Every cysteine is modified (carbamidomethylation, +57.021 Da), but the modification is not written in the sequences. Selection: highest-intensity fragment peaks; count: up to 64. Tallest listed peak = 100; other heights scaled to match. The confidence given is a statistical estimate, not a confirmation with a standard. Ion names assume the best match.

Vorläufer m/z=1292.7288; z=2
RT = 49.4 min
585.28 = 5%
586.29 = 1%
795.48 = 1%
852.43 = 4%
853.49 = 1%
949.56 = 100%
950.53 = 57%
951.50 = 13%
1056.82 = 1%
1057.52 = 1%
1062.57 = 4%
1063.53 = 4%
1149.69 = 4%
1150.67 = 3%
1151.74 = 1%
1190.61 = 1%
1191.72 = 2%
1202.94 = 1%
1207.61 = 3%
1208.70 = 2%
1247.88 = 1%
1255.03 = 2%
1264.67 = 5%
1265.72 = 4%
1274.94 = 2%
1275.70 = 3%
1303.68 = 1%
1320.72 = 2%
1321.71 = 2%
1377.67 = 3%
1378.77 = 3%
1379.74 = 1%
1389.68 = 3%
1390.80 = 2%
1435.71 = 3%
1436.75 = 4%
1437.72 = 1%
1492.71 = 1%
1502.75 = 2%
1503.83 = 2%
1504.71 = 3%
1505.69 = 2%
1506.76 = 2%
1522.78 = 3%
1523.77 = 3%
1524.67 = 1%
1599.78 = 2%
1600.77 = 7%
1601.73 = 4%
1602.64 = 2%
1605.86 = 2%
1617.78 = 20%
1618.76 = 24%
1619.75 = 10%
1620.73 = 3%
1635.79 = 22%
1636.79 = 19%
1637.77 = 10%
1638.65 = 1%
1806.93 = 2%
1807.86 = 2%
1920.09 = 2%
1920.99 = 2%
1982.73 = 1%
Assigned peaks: 585.28 -> y5, 795.48 -> y7 +PL, 852.43 -> y8 +G, 949.56 -> y9 +P, 1062.57 -> y10 +I, 1149.69 -> y11 +S, 1264.67 -> y12 +D, 1377.67 -> y13 +L, 1207.61 -> b10, 1320.72 -> b11 +L, 1435.71 -> b12 +D, 1522.78 -> b13 +S, 1635.79 -> b14 +I, 1504.71 -> b13-H2O, 1617.78 -> b14-H2O, 1618.76 -> b14-NH3, 586.29 -> y5 iso1, 853.49 -> y8 iso1, 950.53 -> y9 iso1, 1150.67 -> y11 iso1, 1208.70 -> b10 iso1, 1265.72 -> y12 iso1, 1321.71 -> b11 iso1, 1378.77 -> y13 iso1, 1523.77 -> b13 iso1, 1619.75 -> b14-NH3 iso1, 1636.79 -> b14 iso1
First choice: LQFLYLSDNLLDSIPGPLPLSLR
Chance of being right: 90%
Elemental formula: C121H194N28O34
Bonds covered: 8 of 22
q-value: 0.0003
Source protein: Opticin (OPTC, Q9UBM4)
Taxon: Homo sapiens
Measured neutral mass: 2583.443 Da
Stretches of unproven order: L1-L10, P17-L18, P19-R23

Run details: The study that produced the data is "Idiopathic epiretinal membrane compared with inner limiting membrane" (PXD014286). Origin (species): Homo sapiens. Experimental condition: material: epiretinal membrane; clinical group: idiopathic epiretinal membrane. Digestion was done with trypsin. Acquired on Orbitrap Fusion with CID. Fragment m/z values are accurate only to about 0.5.